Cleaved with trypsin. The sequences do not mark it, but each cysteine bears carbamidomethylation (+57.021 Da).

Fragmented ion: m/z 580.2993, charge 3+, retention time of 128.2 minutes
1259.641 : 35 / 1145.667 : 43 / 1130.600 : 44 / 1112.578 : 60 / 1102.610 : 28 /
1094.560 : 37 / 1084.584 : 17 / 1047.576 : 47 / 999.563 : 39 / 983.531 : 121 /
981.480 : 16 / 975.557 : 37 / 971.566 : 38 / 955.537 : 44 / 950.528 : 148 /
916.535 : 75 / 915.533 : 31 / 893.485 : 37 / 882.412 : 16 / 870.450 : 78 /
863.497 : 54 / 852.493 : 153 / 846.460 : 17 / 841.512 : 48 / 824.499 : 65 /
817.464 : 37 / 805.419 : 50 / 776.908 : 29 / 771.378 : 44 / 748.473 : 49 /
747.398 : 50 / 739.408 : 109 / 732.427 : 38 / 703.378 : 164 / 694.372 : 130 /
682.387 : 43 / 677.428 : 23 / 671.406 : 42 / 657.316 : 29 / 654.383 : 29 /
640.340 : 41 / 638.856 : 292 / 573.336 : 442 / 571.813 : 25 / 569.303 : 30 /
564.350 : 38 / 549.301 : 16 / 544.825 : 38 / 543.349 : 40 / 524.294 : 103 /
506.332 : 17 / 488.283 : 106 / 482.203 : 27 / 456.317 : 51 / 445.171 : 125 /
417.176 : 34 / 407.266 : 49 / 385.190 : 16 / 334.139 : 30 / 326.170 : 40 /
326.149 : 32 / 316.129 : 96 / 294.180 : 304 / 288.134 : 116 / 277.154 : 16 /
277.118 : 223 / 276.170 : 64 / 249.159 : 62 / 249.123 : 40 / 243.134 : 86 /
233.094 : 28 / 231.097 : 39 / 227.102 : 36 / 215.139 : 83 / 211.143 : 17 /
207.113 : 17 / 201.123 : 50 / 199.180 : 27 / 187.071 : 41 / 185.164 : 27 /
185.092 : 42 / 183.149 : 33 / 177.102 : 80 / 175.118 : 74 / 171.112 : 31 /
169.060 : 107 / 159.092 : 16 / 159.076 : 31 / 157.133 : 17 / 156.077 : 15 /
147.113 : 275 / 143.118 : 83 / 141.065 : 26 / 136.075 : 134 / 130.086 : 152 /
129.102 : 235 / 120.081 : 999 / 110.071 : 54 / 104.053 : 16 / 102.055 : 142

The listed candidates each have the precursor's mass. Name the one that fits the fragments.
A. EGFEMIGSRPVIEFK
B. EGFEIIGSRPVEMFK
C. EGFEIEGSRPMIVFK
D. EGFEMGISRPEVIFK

Answer: D, EGFEMGISRPEVIFK.

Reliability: confident, 99%
Assigned peaks: 102.055 = a1; 104.053 = M immonium; 120.081 = F immonium; 129.102 = y1-H2O; 130.086 = y1-NH3; 143.118 = int(GI-CO); 147.113 = y1; 159.076 = a2; 169.060 = b2-H2O; 171.112 = int(GI); 187.071 = b2; 201.123 = int(IS); 227.102 = int(PE); 249.123 = int(FE-CO); 276.170 = y2-H2O; 277.118 = int(FE); 277.154 = y2-NH3; 294.180 = y2; 316.129 = b3-H2O; 326.170 = int(PEV); 334.139 = b3; 407.266 = y3; 445.171 = b4-H2O; 488.283 = y8 2+; 506.332 = y4; 544.825 = y9 2+; 573.336 = y10 2+; 638.856 = y11 2+; 694.372 = y12-H2O 2+; 703.378 = y12 2+; 732.427 = y6; 776.908 = y13 2+; 805.419 = y14 2+; 975.557 = y8; 1145.667 = y10